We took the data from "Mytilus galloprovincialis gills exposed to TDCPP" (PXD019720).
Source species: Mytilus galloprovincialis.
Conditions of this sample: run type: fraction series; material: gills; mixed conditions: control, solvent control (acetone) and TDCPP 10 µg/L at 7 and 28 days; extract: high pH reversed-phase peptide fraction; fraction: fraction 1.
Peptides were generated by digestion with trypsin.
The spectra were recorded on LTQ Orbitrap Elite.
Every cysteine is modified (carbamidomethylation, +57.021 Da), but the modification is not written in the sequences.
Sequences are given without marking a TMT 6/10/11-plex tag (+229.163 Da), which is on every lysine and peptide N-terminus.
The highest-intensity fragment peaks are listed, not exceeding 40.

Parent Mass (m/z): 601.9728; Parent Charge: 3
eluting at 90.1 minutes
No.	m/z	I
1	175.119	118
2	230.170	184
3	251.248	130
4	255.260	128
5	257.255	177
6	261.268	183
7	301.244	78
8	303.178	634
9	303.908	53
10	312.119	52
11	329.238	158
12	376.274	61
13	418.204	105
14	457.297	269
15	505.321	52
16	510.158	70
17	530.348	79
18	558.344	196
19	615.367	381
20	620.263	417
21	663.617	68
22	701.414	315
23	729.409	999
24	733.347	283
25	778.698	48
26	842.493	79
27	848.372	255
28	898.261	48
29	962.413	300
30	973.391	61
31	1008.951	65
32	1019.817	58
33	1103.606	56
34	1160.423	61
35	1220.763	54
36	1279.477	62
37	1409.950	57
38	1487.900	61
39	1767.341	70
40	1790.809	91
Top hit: VQTGNINDLSDDQR (99%)
Modifications: only the fixed ones | Calculated monoisotopic mass: 1802.8962 Da | Precursor mass error: +0.2 ppm | Intensity explained: 73% | Cleavages seen: 12 of 13 | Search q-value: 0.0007 | Organism: Mytilus galloprovincialis | Precursor neutral mass: 1802.897 Da | Order not fixed by the main ion series: S10-D11
Ions assigned: 175.119 -> y1, 230.170 -> intact tag, 301.244 -> a1, 303.178 -> y2, 329.238 -> b1, 418.204 -> y3, 457.297 -> b2, 530.348 -> a3, 558.344 -> b3, 615.367 -> b4, 620.263 -> y5, 701.414 -> a5, 729.409 -> b5, 733.347 -> y6, 842.493 -> b6, 848.372 -> y7, 962.413 -> y8